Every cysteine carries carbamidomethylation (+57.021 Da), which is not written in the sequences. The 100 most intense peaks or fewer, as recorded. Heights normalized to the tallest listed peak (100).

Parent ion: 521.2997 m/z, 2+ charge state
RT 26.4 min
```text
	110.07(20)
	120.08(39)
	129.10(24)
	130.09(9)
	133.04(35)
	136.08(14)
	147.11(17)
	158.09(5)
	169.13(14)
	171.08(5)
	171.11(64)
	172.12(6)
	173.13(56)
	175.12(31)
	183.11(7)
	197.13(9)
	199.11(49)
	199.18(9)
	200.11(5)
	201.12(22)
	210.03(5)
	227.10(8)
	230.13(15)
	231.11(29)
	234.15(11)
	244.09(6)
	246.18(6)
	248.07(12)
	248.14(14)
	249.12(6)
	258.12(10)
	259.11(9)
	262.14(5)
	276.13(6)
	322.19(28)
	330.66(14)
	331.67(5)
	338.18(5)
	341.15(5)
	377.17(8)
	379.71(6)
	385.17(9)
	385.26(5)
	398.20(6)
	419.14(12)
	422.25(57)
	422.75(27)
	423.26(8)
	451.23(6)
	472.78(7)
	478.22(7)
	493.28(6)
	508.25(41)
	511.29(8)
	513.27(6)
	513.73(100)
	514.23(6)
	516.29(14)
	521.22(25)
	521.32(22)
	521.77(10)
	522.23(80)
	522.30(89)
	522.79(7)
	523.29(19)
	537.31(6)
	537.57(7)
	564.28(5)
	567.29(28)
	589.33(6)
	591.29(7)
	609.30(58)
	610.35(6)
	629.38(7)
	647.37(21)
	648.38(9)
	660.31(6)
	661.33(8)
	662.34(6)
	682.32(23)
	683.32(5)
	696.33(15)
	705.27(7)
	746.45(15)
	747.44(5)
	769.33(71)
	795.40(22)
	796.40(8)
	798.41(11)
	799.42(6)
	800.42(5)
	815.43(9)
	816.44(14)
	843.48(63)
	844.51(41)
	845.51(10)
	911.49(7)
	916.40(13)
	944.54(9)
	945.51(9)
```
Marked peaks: 147.11 y1 +K | 234.15 y2 +S | 647.37 y6 | 746.45 y7 +V | 422.25 y8(2+) +P | 944.54 y9 +T | 472.78 y9(2+) | 199.11 b2 +PT | 129.10 y1-H2O | 130.09 y1-NH3 | 171.11 a2 | 398.20 internal PVNS | 511.29 internal PVNSL | 610.35 internal PVNSLV | 172.12 a2 iso1 | 200.11 b2 iso1 | 422.75 y8(2+) iso1 | 423.26 y8(2+) iso2 | 648.38 y6 iso1 | 747.44 y7 iso1
Sequence: PTPVNSLVSK, 99%
Mods: none | Elemental formula: C46H80N12O15 | Monoisotopic mass: 1040.5866 Da | Backbone bonds with an ion: 6 of 9 | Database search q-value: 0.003 | Protein match: E3 UFM1-protein ligase 1 (Ufl1, Q8CCJ3) | Residues: 200-209

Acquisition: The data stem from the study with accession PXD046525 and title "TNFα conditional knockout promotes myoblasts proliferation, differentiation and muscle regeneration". Taxonomy: Mus musculus. Sample conditions: material: primary myoblasts; genotype: floxed control (Tnf flox); time: 2 days differentiation; extract: nuclear protein fraction. Proteolytic enzyme: trypsin. The measurements used Orbitrap Exploris 480 as the mass spectrometer and HCD for fragmentation.